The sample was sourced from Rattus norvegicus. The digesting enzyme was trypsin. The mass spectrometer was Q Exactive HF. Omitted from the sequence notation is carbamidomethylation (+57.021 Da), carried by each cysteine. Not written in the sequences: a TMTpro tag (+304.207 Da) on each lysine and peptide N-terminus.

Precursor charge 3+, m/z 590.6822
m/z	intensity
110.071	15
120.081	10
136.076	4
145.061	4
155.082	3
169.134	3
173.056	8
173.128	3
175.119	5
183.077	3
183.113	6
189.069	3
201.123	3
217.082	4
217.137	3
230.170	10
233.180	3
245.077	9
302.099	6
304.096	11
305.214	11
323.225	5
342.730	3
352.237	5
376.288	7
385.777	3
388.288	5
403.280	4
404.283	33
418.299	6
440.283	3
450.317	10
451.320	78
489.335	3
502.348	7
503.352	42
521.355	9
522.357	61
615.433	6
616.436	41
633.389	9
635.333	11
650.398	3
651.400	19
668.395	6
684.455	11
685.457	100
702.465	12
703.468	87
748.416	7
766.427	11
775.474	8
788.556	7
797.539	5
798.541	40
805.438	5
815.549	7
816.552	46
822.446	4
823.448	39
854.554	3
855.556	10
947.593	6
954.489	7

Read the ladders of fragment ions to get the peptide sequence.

With m/z 590.6822 and charge 3+, the precursor has a neutral mass of 1769.025 Da.

y ladder from the C-terminus, baseline water + proton = 19.018:
y1 451.320: +432.302 = K(+304.21)
y2 522.357: +71.037 = A
y3 651.400: +129.043 = E
y4 766.427: +115.027 = D
y5 823.448: +57.021 = G
y6 954.489: +131.041 = M
From the last y ion to the whole peptide (MH+): 815.54 = a stretch of undetermined residues

The b series is read from the N-terminus and starts from a proton (1.007):
b1 404.283: +403.276 = V with the terminal +304.21
b2 503.352: +99.069 = V
b3 616.436: +113.084 = L/I
b4 703.468: +87.032 = S
b5 816.552: +113.084 = L/I
b6 947.593: +131.041 = M

We match the spectrum to VVLSLMGDEAK, calculated mass 1769.025 Da. The mass differences alone cannot distinguish L from I.

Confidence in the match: confident
Fragment assignments:
mz,ion
145.061,GD-CO internal
173.056,GD internal
173.128,LS-CO internal
183.113,LS-H2O internal
189.069,MG internal
201.123,LS internal
217.082,DE-CO internal
245.077,DE internal
302.099,GDE internal
304.096,MGD internal
305.214,intact tag
376.288,a1
404.283,b1
451.320,y1
503.352,b2
522.357,y2
616.436,b3
633.389,y3-H2O
651.400,y3
685.457,b4-H2O
703.468,b4
748.416,y4-H2O
766.427,y4
788.556,a5
798.541,b5-H2O
805.438,y5-H2O
816.552,b5
823.448,y5
947.593,b6
954.489,y6